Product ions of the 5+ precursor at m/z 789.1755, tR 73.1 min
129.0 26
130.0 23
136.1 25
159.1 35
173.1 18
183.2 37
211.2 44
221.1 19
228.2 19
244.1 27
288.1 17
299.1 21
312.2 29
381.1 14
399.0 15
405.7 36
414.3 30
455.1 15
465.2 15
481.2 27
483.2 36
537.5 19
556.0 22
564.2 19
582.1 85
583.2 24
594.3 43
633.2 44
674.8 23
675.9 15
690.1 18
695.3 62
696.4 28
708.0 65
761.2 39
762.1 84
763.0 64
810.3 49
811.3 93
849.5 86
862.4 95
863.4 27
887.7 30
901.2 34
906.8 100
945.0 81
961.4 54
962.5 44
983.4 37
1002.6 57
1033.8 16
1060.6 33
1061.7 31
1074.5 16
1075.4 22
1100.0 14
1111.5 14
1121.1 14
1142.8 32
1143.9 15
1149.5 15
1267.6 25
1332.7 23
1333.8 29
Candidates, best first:
1. TDEHVIDQGDDGDNFYVIERGTYDILVTKDNQTR	99%
PTMs: none
Chemical formula: C168H257N47O63
Calculated mass: 3940.8351 Da
Matched intensity: 58%
Bonds covered: 18 of 33
Source protein: cAMP-dependent protein kinase type II-alpha regulatory subunit (Prkar2a, P12367)
Protein positions: 159-192
Precursor neutral mass: 3940.841 Da
Ions assigned: 136.1 Y immonium; 381.1 y6^2+; 405.7 b7^2+; 455.1 a4; 481.2 y8^2+; 483.2 b4; 556.0 b10^2+; 564.2 b5-18; 582.1 b5; 583.2 b5 isotope; 594.3 y10^2+; 633.2 y5; 674.8 y17^3+; 695.3 b6; 696.4 b6 isotope; 708.0 y18^3+; 761.2 y6; 762.1 y19^3+; 810.3 b7; 811.3 y20^3+; 862.4 y7; 863.4 y7 isotope; 887.7 y22^3+; 906.8 y23^3+; 945.0 y24^3+; 961.4 y8; 983.4 y25^3+; 1074.5 y9; 1121.1 y29^3+; 1142.8 y19^2+

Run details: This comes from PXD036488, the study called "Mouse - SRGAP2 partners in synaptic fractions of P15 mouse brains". The sample was prepared from Mus musculus. Experimental condition: strain: Swiss; material: brain synaptic membrane fraction; time: postnatal day 15; extract: co-immunoprecipitation, on-bead tryptic digest. Digestion enzyme: trypsin. The spectra come from Orbitrap Fusion, and fragmentation was by HCD. Low-resolution MS/MS; allow 0.5 m/z on fragment masses.